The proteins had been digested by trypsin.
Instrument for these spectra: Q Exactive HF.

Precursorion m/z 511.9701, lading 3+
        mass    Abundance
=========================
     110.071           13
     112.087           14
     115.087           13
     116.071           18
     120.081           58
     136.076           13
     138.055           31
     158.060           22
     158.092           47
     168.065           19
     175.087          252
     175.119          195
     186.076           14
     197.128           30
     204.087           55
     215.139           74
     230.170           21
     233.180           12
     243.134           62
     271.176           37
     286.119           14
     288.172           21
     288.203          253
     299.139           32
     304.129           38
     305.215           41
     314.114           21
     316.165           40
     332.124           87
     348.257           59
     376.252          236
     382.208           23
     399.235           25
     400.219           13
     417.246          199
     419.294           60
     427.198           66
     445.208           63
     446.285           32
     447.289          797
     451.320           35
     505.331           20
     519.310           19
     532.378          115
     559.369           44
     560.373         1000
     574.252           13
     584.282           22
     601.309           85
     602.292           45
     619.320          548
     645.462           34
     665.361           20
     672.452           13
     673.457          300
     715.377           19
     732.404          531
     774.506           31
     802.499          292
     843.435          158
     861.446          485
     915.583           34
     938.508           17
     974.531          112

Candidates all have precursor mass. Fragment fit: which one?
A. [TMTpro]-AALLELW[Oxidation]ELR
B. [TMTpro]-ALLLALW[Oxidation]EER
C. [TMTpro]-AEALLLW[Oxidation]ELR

Option: A; peptide: [TMTpro]-AALLELW[Oxidation]ELR. Matches (b and y ions) = 13 for A, 2 for B and 8 for C.

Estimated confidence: 90%
Explained peaks:
m/z 112.087: immonium R-NH3
m/z 158.092: y(1)-NH3
m/z 175.119: y(1)
m/z 215.139: internal-LE-CO
m/z 243.134: internal-LE
m/z 271.176: y(2)-NH3
m/z 288.172: internal-LW[Oxidation]-CO
m/z 288.203: y(2)
m/z 304.129: internal-W[Oxidation]E-CO
m/z 305.215: cleaved tag
m/z 314.114: internal-W[Oxidation]E-H2O
m/z 316.165: internal-LW[Oxidation]
m/z 332.124: internal-W[Oxidation]E
m/z 348.257: a(1)
m/z 376.252: b(1)
m/z 399.235: y(3)-H2O
m/z 400.219: y(3)-NH3
m/z 417.246: y(3)
m/z 419.294: a(2)
m/z 427.198: internal-ELW[Oxidation]-H2O
m/z 445.208: internal-ELW[Oxidation]
m/z 447.289: b(2)
m/z 532.378: a(3)
m/z 560.373: b(3)
m/z 574.252: internal-ELW[Oxidation]E
m/z 601.309: y(4)-H2O
m/z 602.292: y(4)-NH3
m/z 619.320: y(4)
m/z 645.462: a(4)
m/z 673.457: b(4)
m/z 715.377: y(5)-NH3
m/z 732.404: y(5)
m/z 774.506: a(5)
m/z 802.499: b(5)
m/z 843.435: y(6)-H2O
m/z 861.446: y(6)
m/z 915.583: b(6)
m/z 974.531: y(7)